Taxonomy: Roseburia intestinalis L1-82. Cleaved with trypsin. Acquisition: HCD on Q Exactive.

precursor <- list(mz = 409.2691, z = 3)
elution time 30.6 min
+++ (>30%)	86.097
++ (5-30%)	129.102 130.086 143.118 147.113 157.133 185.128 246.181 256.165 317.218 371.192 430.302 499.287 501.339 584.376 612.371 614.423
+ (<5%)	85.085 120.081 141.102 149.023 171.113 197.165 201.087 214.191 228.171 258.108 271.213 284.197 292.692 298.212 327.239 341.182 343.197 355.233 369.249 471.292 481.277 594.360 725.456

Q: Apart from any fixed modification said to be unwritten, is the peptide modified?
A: No, none to report.

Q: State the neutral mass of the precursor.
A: In daltons, 1224.785, from (m/z − 1.00728) × 3.

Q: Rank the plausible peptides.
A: KIAEGIIALAVK
Confidence: almost certain, 99%

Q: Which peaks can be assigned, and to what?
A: 86.097 imm. L/I, 501.339 y5, 185.128 IA internal, 256.165 ALA internal, 147.113 y1, 612.371 b6, 129.102 y1-18, 430.302 y4, 614.423 y6, 317.218 y3, 499.287 b5, 246.181 y2, 157.133 IA-28 internal, 584.376 a6, 143.118 GI-28 internal, 371.192 IAEG internal, 130.086 y1-17, 355.233 GIIA internal, 298.212 IIA internal, 369.249 IALA internal, 471.292 a5, 258.108 AEG internal, 481.277 b5-18, 594.360 b6-18, 214.191 a2, 171.113 GI internal, 228.171 y2-18, 725.456 b7, 284.197 GII internal, 201.087 AE internal